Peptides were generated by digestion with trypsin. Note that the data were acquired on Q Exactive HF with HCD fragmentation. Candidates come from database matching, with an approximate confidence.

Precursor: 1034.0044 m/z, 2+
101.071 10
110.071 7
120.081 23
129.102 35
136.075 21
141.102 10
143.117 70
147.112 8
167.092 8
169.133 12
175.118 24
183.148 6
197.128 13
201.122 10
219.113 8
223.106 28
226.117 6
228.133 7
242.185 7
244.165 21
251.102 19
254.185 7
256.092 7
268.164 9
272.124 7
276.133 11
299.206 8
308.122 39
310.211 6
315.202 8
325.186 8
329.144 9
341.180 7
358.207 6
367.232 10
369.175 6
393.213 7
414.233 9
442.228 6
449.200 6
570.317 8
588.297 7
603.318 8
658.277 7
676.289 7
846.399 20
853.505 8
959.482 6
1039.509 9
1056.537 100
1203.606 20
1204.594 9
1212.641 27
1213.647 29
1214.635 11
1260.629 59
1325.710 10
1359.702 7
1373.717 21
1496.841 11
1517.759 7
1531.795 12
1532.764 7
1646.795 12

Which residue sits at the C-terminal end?
Arginine, R.

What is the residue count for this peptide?
Its length is 19 residues.

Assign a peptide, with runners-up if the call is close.
SYGIDGTLGFPINENNSLR, probability 99%

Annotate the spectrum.
120.081 [imm. F] | 136.075 [imm. Y] | 175.118 [y1] | 201.122 [int SL] | 223.106 [a2] | 228.133 [int IN] | 251.102 [b2] | 308.122 [b3] | 325.186 [int PIN] | 358.207 [y3-NH3] | 449.200 [int YGID] | 603.318 [y5] | 676.289 [b7-H2O] | 846.399 [y7] | 959.482 [y8] | 1039.509 [y9-NH3] | 1056.537 [y9] | 1203.606 [y10] | 1260.629 [y11] | 1373.717 [y12] | 1646.795 [y15]

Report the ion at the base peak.
At m/z 1056.537 the ion is y9, which denotes the last 9 residues (PINENNSLR), charge 1+.

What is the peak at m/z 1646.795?
What appears at m/z 1646.795 is y15, namely the last 15 residues (DGTLGFPINENNSLR), charge 1+.